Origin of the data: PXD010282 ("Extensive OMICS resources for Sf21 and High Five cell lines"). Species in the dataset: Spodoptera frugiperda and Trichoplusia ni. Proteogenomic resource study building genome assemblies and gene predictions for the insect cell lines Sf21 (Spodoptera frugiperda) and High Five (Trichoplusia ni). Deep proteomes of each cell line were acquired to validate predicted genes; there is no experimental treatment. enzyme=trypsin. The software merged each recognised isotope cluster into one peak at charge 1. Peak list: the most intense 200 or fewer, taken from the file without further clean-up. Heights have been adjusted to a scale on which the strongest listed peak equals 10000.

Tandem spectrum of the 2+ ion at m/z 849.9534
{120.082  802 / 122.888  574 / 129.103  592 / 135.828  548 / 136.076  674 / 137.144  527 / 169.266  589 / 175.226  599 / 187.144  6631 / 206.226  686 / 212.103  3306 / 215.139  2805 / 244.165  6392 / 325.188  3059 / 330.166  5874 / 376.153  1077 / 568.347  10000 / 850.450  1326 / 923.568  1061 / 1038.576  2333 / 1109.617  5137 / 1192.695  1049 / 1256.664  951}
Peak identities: 244.165 [y2] | 568.347 [y5] | 923.568 [y8] | 1038.576 [y9] | 1109.617 [y10] | 1256.664 [y11] | 215.139 [b2] | 330.166 [b3] | 129.103 [y1-H2O] | 187.144 [a2] | 212.103 [int PN] | 325.188 [int LPN] | 376.153 [int DLM[+15.9949]]
Peptide matches: {"TIDLM[+15.9949]ADELLPNIPK": "firm, 99%"}
Formula: C75H127N17O25S | Calculated monoisotopic mass: 1697.8910 Da | Precursor mass error: +0.7 ppm | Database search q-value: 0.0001 | Protein's organism: Trichoplusia ni | Stretches of unproven order: T1-I2, E8-L10, P11-I13, P14-K15